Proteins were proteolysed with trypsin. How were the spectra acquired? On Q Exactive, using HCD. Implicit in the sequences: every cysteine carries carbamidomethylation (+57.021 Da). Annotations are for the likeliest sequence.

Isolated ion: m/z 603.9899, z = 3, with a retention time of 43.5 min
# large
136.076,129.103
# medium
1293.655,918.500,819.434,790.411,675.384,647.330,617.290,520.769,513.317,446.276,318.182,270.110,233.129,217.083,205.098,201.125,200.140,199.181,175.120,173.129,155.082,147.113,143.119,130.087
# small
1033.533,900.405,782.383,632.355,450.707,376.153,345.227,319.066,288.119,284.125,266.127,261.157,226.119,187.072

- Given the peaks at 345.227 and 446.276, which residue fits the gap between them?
  Gap 101.049: threonine (T), residue mass 101.048.

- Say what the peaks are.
  y1 = 175.12, y3 = 345.23, y4 = 446.28, y6 = 675.38, y7 = 790.41, y8 = 918.50, y9 = 1033.53, y11 = 1293.66, y11²⁺ = 647.33, b2 = 205.10, b3 = 318.18, int. PYD = 376.15, Y immonium = 136.08

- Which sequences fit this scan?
  FGIAKPYDKDTQTLGR (0.99)